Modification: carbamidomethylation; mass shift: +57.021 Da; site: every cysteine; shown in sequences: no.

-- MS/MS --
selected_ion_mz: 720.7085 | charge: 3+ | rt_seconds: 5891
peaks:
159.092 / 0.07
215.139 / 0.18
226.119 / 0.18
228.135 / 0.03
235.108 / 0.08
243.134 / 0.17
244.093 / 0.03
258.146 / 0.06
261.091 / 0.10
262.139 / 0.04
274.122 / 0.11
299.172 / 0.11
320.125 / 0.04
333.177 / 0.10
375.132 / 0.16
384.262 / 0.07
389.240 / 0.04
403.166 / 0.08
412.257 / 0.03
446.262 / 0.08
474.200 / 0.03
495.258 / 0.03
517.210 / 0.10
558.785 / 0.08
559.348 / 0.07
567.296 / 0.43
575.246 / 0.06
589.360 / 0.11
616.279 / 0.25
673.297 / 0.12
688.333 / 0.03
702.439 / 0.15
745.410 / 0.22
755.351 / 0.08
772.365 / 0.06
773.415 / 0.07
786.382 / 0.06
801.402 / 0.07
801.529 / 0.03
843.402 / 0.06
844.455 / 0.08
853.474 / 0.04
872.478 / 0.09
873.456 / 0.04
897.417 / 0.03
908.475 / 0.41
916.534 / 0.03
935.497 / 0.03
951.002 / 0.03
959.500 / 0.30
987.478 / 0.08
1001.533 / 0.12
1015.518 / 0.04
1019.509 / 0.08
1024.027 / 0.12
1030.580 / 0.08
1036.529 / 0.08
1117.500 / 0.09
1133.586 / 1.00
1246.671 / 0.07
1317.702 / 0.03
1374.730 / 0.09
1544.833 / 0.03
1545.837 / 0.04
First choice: [Carbamyl]-VMENVGLGALPQYGELLADK [firm, 99%]
PTMs: carbamylation on the N-terminus
Calculated mass: 2159.0933 Da
Taxon: Homo sapiens
Identified fragments:
215.139: internal EL-CO
226.119: internal PQ
228.135: internal GLG
243.134: internal EL
244.093: internal EN
261.091: internal ME
262.139: y2
274.122: b2
299.172: internal GLGA
333.177: y3
375.132: internal MEN
403.166: b3
446.262: y4
474.200: internal MENV
517.210: b4
558.785: y10-NH3 2+
559.348: y5
567.296: y10 2+
575.246: internal PQYGE
616.279: b5
673.297: b6
688.333: internal PQYGEL
745.410: y7
786.382: b7
843.402: b8
897.417: b9-NH3
908.475: y8
1019.509: y9-NH3
1036.529: y9
1133.586: y10
1246.671: y11
1317.702: y12
1374.730: y13
1544.833: y15
1545.837: y15 13C

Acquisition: Sample species: Homo sapiens. The sample: strain: U2OS; treatment: untreated; time: 0 h; extract: His10-SUMO-2 conjugate purification (denaturing). Peptides were produced with trypsin as the protease. Fragmentation | HCD.